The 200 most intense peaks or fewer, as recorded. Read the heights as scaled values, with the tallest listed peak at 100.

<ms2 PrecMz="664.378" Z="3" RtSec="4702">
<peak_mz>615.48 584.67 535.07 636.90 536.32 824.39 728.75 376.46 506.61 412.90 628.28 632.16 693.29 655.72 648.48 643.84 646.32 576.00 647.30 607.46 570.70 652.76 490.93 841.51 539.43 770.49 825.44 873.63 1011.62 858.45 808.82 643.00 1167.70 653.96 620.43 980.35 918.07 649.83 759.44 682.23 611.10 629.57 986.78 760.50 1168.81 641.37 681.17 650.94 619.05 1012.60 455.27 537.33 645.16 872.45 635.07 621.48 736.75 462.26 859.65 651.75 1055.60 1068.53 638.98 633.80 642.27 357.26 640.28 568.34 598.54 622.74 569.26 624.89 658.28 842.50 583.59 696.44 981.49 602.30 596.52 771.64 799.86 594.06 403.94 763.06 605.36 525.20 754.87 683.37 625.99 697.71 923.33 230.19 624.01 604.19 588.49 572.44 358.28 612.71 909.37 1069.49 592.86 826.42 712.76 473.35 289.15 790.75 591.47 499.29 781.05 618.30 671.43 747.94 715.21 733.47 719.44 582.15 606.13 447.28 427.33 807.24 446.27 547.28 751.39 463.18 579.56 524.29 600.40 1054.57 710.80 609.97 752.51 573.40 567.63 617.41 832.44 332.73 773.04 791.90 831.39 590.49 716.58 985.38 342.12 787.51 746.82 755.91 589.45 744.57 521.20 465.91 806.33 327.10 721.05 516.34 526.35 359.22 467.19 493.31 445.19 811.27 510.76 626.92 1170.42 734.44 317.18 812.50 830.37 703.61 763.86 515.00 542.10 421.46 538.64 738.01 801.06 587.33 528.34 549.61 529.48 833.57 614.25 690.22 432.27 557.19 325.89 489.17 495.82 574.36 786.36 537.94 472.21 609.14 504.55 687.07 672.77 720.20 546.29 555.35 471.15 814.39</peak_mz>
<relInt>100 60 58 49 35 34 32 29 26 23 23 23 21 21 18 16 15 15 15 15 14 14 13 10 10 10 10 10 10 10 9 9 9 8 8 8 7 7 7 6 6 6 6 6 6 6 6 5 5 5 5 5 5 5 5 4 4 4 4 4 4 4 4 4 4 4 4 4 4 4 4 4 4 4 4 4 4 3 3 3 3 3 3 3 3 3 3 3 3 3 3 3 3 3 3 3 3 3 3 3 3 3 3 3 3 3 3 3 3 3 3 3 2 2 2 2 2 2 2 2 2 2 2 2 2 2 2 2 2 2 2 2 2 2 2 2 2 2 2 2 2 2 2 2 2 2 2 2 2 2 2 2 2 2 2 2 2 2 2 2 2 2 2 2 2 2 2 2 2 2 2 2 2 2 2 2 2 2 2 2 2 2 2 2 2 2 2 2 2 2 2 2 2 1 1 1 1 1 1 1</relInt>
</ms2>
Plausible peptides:
- [TMT6plex]-LGVATVAK[Acetyl]GVC[Carbamidomethyl]GAC[Carbamidomethyl]K[TMT6plex] (99%)
Formula: C80[13C]8H153N21[15N]2O24S2
Share of listed intensity explained: 33%
Bond coverage: 9 of 14
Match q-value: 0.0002
From protein: Paxillin (PXN, P49023)
Organism: Homo sapiens
Precursor neutral mass: 1990.112 Da
Residues the ladder does not order: L1-T5, C11-G12
Peak labels: 376.46 -> y1, 490.93 -> y7²⁺, 506.61 -> b8²⁺, 535.07 -> b9²⁺, 584.67 -> b10²⁺, 607.46 -> y3, 646.32 -> y4-H2O, 655.72 -> b11-H2O²⁺, 671.43 -> b5, 693.29 -> b12²⁺, 728.75 -> b13²⁺, 770.49 -> b6, 771.64 -> b6 13C, 808.82 -> b14²⁺, 824.39 -> y5, 825.44 -> y5 13C, 841.51 -> b7, 842.50 -> b7 13C, 980.35 -> y7, 981.49 -> y7 13C, 1011.62 -> b8, 1012.60 -> b8 13C, 1167.70 -> b10, 1168.81 -> b10 13C

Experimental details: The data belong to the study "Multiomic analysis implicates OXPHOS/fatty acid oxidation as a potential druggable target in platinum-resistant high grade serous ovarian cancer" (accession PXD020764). Biological source: Homo sapiens. Recorded for this sample: material: cells; health: high grade serous ovarian cancer; extract: acetyl-lysine peptide enrichment (acetylome); multiplexed conditions: cell line pairs (platinum-sensitive and resistant), carboplatin 8 h, 24 h or vehicle, plus bridge channel. The peptides result from digestion with trypsin. The fragmentation method was CID, and the measurements were made on Orbitrap Fusion. Fragment m/z values are accurate only to about 0.5.